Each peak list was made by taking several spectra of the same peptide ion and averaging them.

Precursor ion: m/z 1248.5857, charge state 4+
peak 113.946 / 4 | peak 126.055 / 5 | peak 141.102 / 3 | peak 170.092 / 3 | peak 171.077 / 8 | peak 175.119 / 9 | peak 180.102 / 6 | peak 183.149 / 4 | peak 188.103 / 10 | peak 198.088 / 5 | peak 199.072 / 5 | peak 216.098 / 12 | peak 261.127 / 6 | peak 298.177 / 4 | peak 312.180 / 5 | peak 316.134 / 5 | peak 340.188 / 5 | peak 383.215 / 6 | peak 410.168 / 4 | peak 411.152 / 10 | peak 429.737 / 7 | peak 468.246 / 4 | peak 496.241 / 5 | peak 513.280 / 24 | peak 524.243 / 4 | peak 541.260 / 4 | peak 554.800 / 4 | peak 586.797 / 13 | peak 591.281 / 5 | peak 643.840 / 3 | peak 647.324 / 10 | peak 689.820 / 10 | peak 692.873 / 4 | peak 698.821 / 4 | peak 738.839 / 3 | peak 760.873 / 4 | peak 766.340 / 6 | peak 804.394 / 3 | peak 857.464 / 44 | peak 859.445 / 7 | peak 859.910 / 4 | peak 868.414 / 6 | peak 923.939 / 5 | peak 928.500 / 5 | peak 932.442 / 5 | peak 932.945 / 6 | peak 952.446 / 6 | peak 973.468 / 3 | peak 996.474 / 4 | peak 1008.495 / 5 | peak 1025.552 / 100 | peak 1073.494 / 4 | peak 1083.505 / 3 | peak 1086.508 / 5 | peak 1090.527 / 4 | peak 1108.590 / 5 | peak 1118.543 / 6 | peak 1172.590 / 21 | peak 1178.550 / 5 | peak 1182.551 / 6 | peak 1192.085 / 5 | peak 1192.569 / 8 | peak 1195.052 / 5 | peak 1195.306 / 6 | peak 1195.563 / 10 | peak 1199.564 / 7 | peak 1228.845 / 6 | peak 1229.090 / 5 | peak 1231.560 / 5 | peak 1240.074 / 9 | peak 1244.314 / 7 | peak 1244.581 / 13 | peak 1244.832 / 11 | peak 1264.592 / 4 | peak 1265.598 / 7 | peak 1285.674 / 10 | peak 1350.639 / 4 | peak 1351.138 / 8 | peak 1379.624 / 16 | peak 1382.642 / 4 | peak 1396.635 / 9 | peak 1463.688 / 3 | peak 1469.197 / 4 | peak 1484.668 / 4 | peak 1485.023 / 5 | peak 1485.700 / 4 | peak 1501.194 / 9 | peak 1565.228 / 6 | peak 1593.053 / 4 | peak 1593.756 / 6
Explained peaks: y1 +R = 175.119, y2 +H = 312.180, y3 +A = 383.215, y5 +TY = 647.324, y7 +PI = 857.464, y8 +A = 928.500, y9 +P = 1025.552, y9 2+ = 513.280, y10 +M(ox) = 1172.590, y10 2+ = 586.797, y11 +L = 1285.674, y12 2+ +V = 692.873, y18 2+ = 1008.495, y20 2+ +GY = 1118.543, y21 2+ +F = 1192.085, y22 2+ +M(ox) = 1265.598, y24 2+ +GL = 1350.639, b2 +QS = 216.098, b5 +PDI = 541.260, b13 = 1396.635, b13 2+ = 698.821, b16 2+ +PLE = 868.414, b17 2+ +Q = 932.442, b19 2+ +GA = 996.474, y10-CH4SO = 1108.590, y10-CH4SO 2+ = 554.800, y26-NH3 2+ = 1463.688, b2-H2O = 198.088, b2-NH3 = 199.072, b4-H2O = 410.168, b4-NH3 = 411.152, b7-NH3 = 766.340, b11-H2O = 1192.569, b12-NH3 = 1264.592, b13-NH3 = 1379.624, b13-H2O 2+ = 689.820, b14-NH3 2+ = 738.839, b16-NH3 2+ = 859.910, b17-NH3 2+ = 923.939, b18-NH3 2+ = 952.446, b21-H2O 2+ = 1073.494, a2 = 188.103, prec-NH3 4+ = 1244.314, int(LM(ox)) = 261.127, int(M(ox)PA) = 316.134, int(PLE) = 340.188, int(PLEQ) = 468.246, b17 2+ isotope = 932.945, prec-NH3 4+ isotope = 1244.581, prec-NH3 4+ 2nd isotope = 1244.832, y24 2+ isotope = 1351.138
Suggested sequence: QSPDINQGVDRADPLEQGAGDQGLM(ox)FGYATNETDVLM(ox)PAPITYAHR
Est. probability: 0.90
PTMs: oxidation on M25 and oxidation on M37 | Elemental formula: C213H328N60O75S2 | Monoisotopic mass: 4990.3138 Da | Source protein: S-adenosylmethionine synthase (metK, P0A817) | Location: 99-144 | Stretches of unproven order: Q1-S2, P3-I5, N6-D13, P14-E16, G18-A19, G20-Q22, G23-L24, G27-Y28, A29-D34, P40-I41, T42-Y43

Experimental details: Sample origin: Escherichia coli. Fragmentation was carried out by HCD.